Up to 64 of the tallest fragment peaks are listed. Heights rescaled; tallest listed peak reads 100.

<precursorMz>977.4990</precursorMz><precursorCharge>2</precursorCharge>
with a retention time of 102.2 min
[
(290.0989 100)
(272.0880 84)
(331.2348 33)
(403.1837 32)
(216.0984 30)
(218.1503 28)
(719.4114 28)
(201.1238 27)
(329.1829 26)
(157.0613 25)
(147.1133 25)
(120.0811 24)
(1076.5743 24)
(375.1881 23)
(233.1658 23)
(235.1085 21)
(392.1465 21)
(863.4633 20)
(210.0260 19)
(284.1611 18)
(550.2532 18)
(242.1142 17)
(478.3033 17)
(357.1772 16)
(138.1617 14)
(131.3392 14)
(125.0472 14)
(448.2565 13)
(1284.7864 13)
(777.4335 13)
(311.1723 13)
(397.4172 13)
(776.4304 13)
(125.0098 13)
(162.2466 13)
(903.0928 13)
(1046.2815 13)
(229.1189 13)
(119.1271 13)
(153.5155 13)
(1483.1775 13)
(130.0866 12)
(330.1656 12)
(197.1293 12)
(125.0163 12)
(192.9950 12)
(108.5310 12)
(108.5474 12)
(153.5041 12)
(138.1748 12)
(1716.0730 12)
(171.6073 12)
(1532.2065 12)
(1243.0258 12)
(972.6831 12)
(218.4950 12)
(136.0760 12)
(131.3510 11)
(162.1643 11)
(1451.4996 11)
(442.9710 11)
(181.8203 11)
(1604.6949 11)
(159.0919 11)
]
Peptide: SSDLFSQIVNSGPGSFLAK (prob. 99%)
Modifications: none | Formula: C87H136N22O29 | Calculated mass: 1952.9844 Da | Mass error: -0.5 ppm | Bonds covered: 11 of 18 | Neutral mass: 1952.983 Da | Specificity: one end was not made by the enzyme | Stretches of unproven order: S1-D3, S6-I8, V9-N10, P13-S15
Identified fragments:
147.1133	y_1
218.1503	y_2
331.2348	y_3
478.3033	y_4
719.4114	y_7
776.4304	y_8
863.4633	y_9
1076.5743	y_11
290.0989	b_3
403.1837	b_4
550.2532	b_5
130.0866	y_1-NH3
201.1238	y_2-NH3
157.0613	b_2-H2O
272.0880	b_3-H2O
375.1881	a_4
216.0984	internal SQ
229.1189	internal DL
235.1085	internal FS
242.1142	internal SGP
311.1723	internal SQI-H2O
329.1829	internal SQI
120.0811	Imm-F

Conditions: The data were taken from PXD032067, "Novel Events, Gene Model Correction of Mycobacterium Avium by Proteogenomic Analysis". The sample is from Mycobacterium avium 104. Sample conditions: strain: 104 (cyan fluorescent protein plasmid); material: cells (cell pellet lysate); medium: 7H9 with albumin dextrose catalase, glycerol, Tween80, kanamycin; time: mid-log phase. Enzymatic digestion was performed using trypsin. Measurements were performed with Orbitrap Fusion as the instrument.